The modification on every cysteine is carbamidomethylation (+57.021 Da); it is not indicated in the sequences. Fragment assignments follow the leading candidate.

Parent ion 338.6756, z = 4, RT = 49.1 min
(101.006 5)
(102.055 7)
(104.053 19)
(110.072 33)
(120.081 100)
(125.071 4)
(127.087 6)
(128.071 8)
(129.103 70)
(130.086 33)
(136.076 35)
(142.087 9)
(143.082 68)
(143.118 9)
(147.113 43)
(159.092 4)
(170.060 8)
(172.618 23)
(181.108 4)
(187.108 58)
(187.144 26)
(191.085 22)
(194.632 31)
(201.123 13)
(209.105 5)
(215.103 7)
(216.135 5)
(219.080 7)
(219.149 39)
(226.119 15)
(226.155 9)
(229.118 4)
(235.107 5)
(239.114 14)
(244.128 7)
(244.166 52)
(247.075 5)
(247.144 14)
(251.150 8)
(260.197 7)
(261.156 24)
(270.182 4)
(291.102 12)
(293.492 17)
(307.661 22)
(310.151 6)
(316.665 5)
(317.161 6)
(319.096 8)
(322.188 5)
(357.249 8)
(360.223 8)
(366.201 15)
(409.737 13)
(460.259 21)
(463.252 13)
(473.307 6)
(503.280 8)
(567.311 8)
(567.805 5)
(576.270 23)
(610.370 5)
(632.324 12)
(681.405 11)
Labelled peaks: 147.11 = y1 +K, 261.16 = y2 +N, 360.22 = y3 +V, 473.31 = y4 +L, 610.37 = y5 +H, 681.41 = y6 +A, 409.74 = y7 2+ +H, 460.26 = y8 2+ +T, 567.31 = y10 2+ +DV, 219.08 = b2 +SM, 129.10 = y1-H2O, 130.09 = y1-NH3, 244.13 = y2-NH3, 191.09 = a2, 310.15 = int(THA), 322.19 = int(AHL), 104.05 = immonium M, 110.07 = immonium H
Top candidate: SMDVTHAHLVNK
Posterior probability: 99%
Precursor error: +1.4 ppm | Explained intensity: 31% | Cleavages seen: 9 of 11 | Residues the ladder does not order: S1-M2, D3-V4

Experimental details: Material from Homo sapiens was analysed. Recorded for this sample: method: Q Exactive, LC-MS/MS. Ions fragmented via HCD.